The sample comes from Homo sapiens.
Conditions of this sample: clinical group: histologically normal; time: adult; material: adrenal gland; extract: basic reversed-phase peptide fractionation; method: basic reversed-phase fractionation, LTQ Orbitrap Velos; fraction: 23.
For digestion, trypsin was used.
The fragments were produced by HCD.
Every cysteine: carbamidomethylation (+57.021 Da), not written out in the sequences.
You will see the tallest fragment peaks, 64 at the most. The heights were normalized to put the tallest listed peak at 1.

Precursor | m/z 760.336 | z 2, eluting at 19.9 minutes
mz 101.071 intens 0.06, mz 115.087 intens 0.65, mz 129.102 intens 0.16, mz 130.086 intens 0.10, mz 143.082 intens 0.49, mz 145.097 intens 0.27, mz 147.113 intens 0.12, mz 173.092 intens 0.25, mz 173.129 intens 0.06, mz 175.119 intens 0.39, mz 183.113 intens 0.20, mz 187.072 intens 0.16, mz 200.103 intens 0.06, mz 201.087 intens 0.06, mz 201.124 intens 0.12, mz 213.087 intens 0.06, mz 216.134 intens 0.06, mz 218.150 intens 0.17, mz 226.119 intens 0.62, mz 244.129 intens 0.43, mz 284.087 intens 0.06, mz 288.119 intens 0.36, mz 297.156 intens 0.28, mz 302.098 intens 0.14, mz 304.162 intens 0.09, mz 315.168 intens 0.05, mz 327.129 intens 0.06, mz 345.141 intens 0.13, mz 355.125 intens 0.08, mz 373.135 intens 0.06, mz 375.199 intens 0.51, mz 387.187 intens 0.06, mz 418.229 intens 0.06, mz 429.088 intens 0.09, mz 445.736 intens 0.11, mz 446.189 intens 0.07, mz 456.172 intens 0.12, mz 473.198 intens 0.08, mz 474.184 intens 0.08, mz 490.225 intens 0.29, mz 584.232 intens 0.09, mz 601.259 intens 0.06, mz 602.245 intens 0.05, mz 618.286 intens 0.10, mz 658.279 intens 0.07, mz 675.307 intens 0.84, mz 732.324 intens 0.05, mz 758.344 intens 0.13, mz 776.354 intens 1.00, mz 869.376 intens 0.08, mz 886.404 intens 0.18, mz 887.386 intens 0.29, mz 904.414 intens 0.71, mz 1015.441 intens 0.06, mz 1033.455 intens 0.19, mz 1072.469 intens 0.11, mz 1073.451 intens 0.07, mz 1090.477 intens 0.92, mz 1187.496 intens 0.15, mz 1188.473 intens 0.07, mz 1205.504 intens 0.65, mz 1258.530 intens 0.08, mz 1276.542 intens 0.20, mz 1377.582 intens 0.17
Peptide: (+43.01)-VTADGEQTGQDAER
How sure: confident
Elemental formula: C58H94N20O28
Calculated mass: 1518.6546 Da
Share of listed intensity explained: 85%
Taxon: Homo sapiens
Neutral mass: 1518.657 Da
Order not shown by the fragments: none
Peak annotations:
mz 101.071 intens 0.06 (imm(Q)), mz 115.087 intens 0.65 (a1), mz 129.102 intens 0.16 (unassigned), mz 130.086 intens 0.10 (unassigned), mz 143.082 intens 0.49 (b1), mz 145.097 intens 0.27 (internal-TA-CO), mz 147.113 intens 0.12 (unassigned), mz 173.092 intens 0.25 (internal-TA), mz 173.129 intens 0.06 (unassigned), mz 175.119 intens 0.39 (y1), mz 183.113 intens 0.20 (unassigned), mz 187.072 intens 0.16 (internal-AD), mz 200.103 intens 0.06 (unassigned), mz 201.087 intens 0.06 (internal-AE), mz 201.124 intens 0.12 (unassigned), mz 213.087 intens 0.06 (unassigned), mz 216.134 intens 0.06 (a2), mz 218.150 intens 0.17 (unassigned), mz 226.119 intens 0.62 (b2-H2O), mz 244.129 intens 0.43 (b2), mz 284.087 intens 0.06 (internal-DGE-H2O), mz 288.119 intens 0.36 (internal-TAD), mz 297.156 intens 0.28 (b3-H2O), mz 302.098 intens 0.14 (internal-DGE), mz 304.162 intens 0.09 (y2), mz 315.168 intens 0.05 (b3), mz 327.129 intens 0.06 (unassigned), mz 345.141 intens 0.13 (internal-TADG), mz 355.125 intens 0.08 (unassigned), mz 373.135 intens 0.06 (internal-ADGE), mz 375.199 intens 0.51 (y3), mz 387.187 intens 0.06 (unassigned), mz 418.229 intens 0.06 (unassigned), mz 429.088 intens 0.09 (unassigned), mz 445.736 intens 0.11 (unassigned), mz 446.189 intens 0.07 (unassigned), mz 456.172 intens 0.12 (unassigned), mz 473.198 intens 0.08 (y4-NH3), mz 474.184 intens 0.08 (unassigned), mz 490.225 intens 0.29 (y4), mz 584.232 intens 0.09 (unassigned), mz 601.259 intens 0.06 (y5-NH3), mz 602.245 intens 0.05 (unassigned), mz 618.286 intens 0.10 (y5), mz 658.279 intens 0.07 (y6-NH3), mz 675.307 intens 0.84 (y6), mz 732.324 intens 0.05 (unassigned), mz 758.344 intens 0.13 (y7-H2O), mz 776.354 intens 1.00 (y7), mz 869.376 intens 0.08 (unassigned), mz 886.404 intens 0.18 (y8-H2O), mz 887.386 intens 0.29 (y8-NH3), mz 904.414 intens 0.71 (y8), mz 1015.441 intens 0.06 (y9-H2O), mz 1033.455 intens 0.19 (y9), mz 1072.469 intens 0.11 (y10-H2O), mz 1073.451 intens 0.07 (y10-NH3), mz 1090.477 intens 0.92 (y10), mz 1187.496 intens 0.15 (y11-H2O), mz 1188.473 intens 0.07 (y11-NH3), mz 1205.504 intens 0.65 (y11), mz 1258.530 intens 0.08 (y12-H2O), mz 1276.542 intens 0.20 (y12), mz 1377.582 intens 0.17 (y13)